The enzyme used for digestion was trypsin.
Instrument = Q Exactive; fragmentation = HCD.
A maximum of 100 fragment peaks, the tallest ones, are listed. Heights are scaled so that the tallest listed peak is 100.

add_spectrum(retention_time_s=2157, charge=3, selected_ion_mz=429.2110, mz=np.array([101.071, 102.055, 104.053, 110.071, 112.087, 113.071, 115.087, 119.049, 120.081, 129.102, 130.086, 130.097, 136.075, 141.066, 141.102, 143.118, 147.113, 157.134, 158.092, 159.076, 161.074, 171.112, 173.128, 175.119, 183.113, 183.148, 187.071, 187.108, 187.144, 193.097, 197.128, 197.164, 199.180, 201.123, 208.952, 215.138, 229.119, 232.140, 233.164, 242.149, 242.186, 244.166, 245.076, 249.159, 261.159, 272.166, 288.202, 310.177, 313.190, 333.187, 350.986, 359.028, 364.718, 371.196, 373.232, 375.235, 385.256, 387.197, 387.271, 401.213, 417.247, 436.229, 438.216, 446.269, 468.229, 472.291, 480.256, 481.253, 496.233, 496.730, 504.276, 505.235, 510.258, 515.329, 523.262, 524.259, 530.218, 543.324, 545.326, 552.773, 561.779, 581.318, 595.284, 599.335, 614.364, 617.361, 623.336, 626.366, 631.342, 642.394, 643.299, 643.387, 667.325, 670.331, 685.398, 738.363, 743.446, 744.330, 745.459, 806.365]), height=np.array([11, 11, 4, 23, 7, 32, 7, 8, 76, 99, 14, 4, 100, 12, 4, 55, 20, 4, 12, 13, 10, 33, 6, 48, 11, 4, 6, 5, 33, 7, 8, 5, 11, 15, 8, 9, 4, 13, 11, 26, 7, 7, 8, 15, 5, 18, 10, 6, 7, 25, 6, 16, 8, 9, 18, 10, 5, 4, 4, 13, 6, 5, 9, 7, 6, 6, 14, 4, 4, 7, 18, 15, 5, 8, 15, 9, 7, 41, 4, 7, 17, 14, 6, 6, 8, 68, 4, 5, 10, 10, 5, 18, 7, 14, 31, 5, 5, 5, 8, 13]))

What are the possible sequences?
* YIREEDFTGR	secure, 99%

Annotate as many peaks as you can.
175.119 y1
232.140 y2
333.187 y3
480.256 y4
595.284 y5
505.235 y8(2+)
561.779 y9(2+)
806.365 b6
158.092 y1-17
496.233 y8-18(2+)
552.773 y9-18(2+)
249.159 a2
530.218 internal REED
102.055 imm E
112.087 imm R-17
120.081 imm F
136.075 imm Y

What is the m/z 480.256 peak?
Ion: y4. m/z: 480.256. Corresponds to the last 4 residues (FTGR), charge 1+.